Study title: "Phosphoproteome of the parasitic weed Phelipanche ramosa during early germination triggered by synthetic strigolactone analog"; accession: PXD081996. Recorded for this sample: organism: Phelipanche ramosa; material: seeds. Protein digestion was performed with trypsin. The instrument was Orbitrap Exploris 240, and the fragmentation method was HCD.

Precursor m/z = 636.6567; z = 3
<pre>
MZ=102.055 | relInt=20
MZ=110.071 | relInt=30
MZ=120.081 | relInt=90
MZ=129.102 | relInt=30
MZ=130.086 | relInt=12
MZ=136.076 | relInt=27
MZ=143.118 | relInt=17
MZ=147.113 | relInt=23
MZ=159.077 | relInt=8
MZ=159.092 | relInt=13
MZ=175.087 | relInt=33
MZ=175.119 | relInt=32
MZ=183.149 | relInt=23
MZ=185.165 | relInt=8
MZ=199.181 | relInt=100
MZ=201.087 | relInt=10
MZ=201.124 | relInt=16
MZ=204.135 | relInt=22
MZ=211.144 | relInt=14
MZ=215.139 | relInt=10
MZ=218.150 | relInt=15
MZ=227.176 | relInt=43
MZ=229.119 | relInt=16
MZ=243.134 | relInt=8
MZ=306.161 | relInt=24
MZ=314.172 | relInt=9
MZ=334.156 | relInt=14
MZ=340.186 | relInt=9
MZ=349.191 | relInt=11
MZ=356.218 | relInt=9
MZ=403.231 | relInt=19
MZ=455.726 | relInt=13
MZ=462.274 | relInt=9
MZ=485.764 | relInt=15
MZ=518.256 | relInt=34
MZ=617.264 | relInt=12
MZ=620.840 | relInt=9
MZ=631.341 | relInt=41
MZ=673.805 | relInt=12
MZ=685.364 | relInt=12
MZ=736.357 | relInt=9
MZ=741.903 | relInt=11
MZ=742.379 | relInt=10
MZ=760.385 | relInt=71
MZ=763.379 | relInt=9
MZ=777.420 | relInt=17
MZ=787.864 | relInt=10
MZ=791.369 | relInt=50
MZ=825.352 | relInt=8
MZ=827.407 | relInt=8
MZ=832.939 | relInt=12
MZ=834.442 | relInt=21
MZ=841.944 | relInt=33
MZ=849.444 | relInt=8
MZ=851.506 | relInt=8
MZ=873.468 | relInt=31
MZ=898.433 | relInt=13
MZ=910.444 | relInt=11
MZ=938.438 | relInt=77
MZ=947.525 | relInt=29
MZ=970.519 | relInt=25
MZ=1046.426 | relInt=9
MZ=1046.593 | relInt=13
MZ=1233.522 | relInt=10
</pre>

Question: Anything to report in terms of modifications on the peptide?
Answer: No, there is none to report.

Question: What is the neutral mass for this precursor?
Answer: Result 1906.948 Da; calc: (m/z − 1.00728) × 3.

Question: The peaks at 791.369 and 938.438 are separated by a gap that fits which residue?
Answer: A residue mass of 147.068, that of phenylalanine (F), matches the observed gap of 147.069.

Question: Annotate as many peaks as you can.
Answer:
* 102.055 = imm. E
* 120.081 = imm. F
* 136.076 = imm. Y
* 175.119 = y1
* 340.186 = int(PLE)
* 356.218 = int(LEL)
* 403.231 = y3
* 485.764 = y8 2+
* 518.256 = y4
* 631.341 = y5
* 742.379 = y6-H2O
* 760.385 = y6
* 763.379 = a6
* 791.369 = b6
* 873.468 = y7
* 910.444 = a7
* 938.438 = b7
* 970.519 = y8

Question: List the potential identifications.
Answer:
1) INDRYEFPLELDLDR, probability 0.99

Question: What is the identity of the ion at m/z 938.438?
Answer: The peak at m/z 938.438 belongs to b7, i.e. the first 7 residues (INDRYEF), charge 1+.

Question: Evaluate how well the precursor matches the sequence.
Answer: Taking 636.6548 as the calculated m/z, the error equals +3.0 ppm.